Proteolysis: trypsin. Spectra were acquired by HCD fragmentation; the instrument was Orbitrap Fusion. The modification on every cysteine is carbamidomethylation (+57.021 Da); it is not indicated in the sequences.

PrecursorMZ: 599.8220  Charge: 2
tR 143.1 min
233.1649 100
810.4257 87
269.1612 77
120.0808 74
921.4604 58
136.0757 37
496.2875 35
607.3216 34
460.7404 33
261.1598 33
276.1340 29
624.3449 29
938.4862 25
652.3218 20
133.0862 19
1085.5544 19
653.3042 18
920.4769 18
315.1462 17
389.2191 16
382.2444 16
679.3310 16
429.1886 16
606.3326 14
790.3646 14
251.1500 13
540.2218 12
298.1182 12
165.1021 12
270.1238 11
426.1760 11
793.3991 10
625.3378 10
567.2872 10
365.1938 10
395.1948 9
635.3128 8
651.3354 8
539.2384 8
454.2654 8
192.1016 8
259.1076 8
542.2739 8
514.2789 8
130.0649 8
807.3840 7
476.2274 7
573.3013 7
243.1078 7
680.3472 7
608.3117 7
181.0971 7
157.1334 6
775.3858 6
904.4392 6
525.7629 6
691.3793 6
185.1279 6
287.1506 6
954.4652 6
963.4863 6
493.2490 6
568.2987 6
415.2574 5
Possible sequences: {"IFQWQNIHL": "confident"}
PTMs: none | Elemental formula: C58H83N15O13 | Theoretical neutral mass: 1197.6295 Da | Mass error: -0.0 ppm | Intensity explained: 63% | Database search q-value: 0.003 | Precursor neutral mass: 1197.629 Da | Cleavage: one end was not made by the enzyme | Order not shown by the fragments: H8-L9
Assignments:
ion	m/z
imm F	120.0808
a2	233.1649
internal QN	243.1078
y2-H2O	251.1500
b2	261.1598
y2	269.1612
internal FQ	276.1340
internal QW-CO	287.1506
internal QW	315.1462
internal NIH	365.1938
y3	382.2444
b3	389.2191
internal WQN	429.1886
internal QNIH	493.2490
y4	496.2875
b8-NH3++	525.7629
internal WQNI	542.2739
y5-NH3	607.3216
y5	624.3449
y6-NH3	793.3991
y6	810.4257
y7-NH3	921.4604
y7	938.4862
y8	1085.5544